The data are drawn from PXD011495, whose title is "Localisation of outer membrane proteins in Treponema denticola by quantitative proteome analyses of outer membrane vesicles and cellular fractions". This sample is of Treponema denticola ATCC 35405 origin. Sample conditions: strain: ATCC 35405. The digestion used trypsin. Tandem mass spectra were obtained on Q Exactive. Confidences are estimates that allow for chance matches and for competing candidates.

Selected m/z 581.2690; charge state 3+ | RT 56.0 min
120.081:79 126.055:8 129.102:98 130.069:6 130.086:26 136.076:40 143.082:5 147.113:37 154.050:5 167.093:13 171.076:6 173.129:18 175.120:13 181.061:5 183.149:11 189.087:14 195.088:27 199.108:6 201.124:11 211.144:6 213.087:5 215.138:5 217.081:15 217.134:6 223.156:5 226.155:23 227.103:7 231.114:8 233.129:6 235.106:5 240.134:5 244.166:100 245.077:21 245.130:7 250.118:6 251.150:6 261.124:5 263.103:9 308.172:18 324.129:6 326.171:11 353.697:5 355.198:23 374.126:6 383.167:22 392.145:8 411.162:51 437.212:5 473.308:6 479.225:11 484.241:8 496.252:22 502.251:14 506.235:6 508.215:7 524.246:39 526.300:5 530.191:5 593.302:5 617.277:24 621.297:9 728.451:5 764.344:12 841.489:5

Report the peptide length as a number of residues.
It has 15 residues.

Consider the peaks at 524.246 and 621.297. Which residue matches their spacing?
Between the peaks lies a gap of 97.051, matching proline (P), for which the residue mass is 97.053.

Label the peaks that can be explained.
y1 +K at 147.113; y2 +P at 244.166; y4 +EE at 502.251; y5 +D at 617.277; y6 +F at 764.344; b2 +SE at 217.081; b4 +GH at 411.162; b5 +I at 524.246; b6 +P at 621.297; y1-18 at 129.102; y1-17 at 130.086; y2-18 at 226.155; y3-18 at 355.198; y4-18 at 484.241; b5-18 at 506.235; a2 at 189.087; a4 at 383.167; a5 at 496.252; a6 at 593.302; int(GH-28) at 167.093; int(IP-28) at 183.149; int(GH) at 195.088; int(EP-28) at 199.108; int(IP) at 211.144; int(HI-28) at 223.156; int(EP) at 227.103; int(FD-28) at 235.106; int(DE) at 245.077; int(HI) at 251.150; int(FD) at 263.103; int(GHI) at 308.172; int(EGH) at 324.129; int(PLD) at 326.171; int(DEF) at 392.145; int(EGHI) at 437.212; immonium F at 120.081

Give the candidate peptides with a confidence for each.
SEGHIPLDEFDEEPK
Confidence in the match: very strong

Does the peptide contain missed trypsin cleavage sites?
Missed cleavages: none.